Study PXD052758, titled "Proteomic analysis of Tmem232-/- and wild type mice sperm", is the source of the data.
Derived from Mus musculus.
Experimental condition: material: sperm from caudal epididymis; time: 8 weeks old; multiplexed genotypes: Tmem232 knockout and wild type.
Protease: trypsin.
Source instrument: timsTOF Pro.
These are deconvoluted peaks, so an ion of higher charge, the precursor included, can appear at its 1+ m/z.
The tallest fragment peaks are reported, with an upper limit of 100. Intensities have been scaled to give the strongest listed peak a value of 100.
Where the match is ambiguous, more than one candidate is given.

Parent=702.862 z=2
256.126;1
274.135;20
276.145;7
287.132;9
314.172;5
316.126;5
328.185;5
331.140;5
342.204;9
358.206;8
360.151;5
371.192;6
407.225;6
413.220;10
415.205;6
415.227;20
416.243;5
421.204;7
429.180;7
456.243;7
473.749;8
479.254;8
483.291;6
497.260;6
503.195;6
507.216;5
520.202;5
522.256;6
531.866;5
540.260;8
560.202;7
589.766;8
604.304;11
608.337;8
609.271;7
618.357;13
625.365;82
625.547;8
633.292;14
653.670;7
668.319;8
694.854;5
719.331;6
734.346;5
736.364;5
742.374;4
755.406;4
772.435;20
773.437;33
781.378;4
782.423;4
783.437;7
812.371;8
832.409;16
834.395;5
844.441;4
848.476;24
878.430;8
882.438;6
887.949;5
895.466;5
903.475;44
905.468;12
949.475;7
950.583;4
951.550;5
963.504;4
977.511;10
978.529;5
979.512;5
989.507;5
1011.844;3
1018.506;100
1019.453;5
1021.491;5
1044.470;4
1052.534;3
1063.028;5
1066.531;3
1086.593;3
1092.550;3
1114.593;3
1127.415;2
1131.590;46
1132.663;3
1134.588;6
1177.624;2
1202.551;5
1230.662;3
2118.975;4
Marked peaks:
m/z 358.206: y3 +PNK
m/z 415.227: y4 +G
m/z 625.365: y6 +PI
m/z 772.435: y7 +F
m/z 903.475: y8 +M
m/z 1018.506: y9 +D
m/z 1131.590: y10 +I
m/z 1230.662: y11 +V
m/z 274.135: b3 +SSV
m/z 633.292: b6 +IDM
m/z 608.337: y6-NH3
m/z 755.406: y7-NH3
m/z 256.126: b3-H2O
m/z 328.185: int. VID
Proposed peptide: SSVIDMFPIGPNK
Posterior probability: 99%
Next best: nothing close
Modifications: none
Calculated mass: 1403.7119 Da
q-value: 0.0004
Species: Mus musculus
Precursor neutral mass: 1403.709 Da
Order not fixed by the main ion series: P8-I9, P11-K13